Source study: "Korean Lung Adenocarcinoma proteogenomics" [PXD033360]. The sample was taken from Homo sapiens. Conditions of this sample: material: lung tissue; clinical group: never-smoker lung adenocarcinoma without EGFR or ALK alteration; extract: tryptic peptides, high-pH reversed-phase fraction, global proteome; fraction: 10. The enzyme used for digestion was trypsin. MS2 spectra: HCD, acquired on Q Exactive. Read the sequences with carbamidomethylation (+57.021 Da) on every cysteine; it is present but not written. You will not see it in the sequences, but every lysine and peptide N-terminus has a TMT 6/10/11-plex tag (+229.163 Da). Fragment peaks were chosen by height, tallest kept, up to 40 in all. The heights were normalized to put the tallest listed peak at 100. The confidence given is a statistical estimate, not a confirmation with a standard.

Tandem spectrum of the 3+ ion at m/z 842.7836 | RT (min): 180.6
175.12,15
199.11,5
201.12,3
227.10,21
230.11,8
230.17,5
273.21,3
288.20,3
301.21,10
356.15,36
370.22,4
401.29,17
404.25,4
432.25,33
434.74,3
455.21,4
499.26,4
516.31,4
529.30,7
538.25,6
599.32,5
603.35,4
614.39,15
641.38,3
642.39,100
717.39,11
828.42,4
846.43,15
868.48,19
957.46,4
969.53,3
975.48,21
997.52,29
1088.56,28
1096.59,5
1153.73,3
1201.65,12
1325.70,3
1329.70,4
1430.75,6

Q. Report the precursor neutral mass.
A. Using (m/z − 1.00728) × 3, the mass is 2525.329 Da.

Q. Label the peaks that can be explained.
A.
175.12	y1
199.11	PE-CO internal
201.12	VT internal
227.10	PE internal
230.11	TQ internal
230.17	tag ion
273.21	a1
288.20	y2
301.21	b1
356.15	PEE internal
401.29	y3
404.25	a2
432.25	b2
455.21	PEEV internal
516.31	y4
529.30	b3
603.35	y5
614.39	a4
642.39	b4
717.39	y6
828.42	y7-H2O
846.43	y7
868.48	b6
957.46	y8-H2O
969.53	a7
975.48	y8
997.52	b7
1088.56	y9
1096.59	b8
1201.65	y10
1325.70	b10
1329.70	y11
1430.75	y12

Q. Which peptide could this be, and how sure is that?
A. {"AMPLPEEVTQILEENSDLIR": 0.99}

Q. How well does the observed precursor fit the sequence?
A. Using the theoretical m/z of 842.7823, one obtains an error of +1.6 ppm.

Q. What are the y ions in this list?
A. y1, y2, y3, y4, y5, y6, y7, y8, y9, y10, y11 and y12.

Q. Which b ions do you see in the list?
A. b1, b2, b3, b4, b6, b7, b8 and b10.